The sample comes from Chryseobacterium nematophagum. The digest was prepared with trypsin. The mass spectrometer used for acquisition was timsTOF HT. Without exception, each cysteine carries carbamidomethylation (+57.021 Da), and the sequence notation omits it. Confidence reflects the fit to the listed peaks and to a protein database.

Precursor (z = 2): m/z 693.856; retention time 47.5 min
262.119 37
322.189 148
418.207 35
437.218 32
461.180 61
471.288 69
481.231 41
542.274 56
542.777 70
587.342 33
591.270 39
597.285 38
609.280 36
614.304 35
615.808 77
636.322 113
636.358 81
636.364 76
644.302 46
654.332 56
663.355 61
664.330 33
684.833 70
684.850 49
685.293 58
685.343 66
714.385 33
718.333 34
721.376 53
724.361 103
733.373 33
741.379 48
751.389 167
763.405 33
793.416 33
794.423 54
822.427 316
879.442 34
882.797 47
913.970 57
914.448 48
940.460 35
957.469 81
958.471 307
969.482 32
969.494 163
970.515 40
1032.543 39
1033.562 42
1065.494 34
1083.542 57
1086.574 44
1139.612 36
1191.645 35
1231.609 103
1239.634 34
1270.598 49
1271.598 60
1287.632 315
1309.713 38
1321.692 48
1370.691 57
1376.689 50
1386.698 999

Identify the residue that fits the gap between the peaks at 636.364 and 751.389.
A residue mass of 115.027, that of aspartate (D), matches the observed gap of 115.025.

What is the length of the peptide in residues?
Number of residues: 11.

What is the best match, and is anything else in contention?
VGFNFADKWFR
Reliability: confident, 99%
Lower-ranked matches: nothing close

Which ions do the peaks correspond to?
322.189 y2, 418.207 b4, 542.274 y8 2+, 542.777 y8 2+ 13C, 615.808 y9 2+, 636.322 b6, 636.364 y4, 684.850 precursor-H2O 2+, 685.343 precursor-NH3 2+, 733.373 y5-H2O, 751.389 y5, 822.427 y6, 879.442 b8, 969.494 y7, 1083.542 y8, 1270.598 y10-NH3, 1271.598 y10-NH3 13C, 1287.632 y10, 1386.698 precursor

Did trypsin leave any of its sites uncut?
Cleavage did not occur after K8; the total is 1.

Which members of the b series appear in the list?
b4, b6 and b8.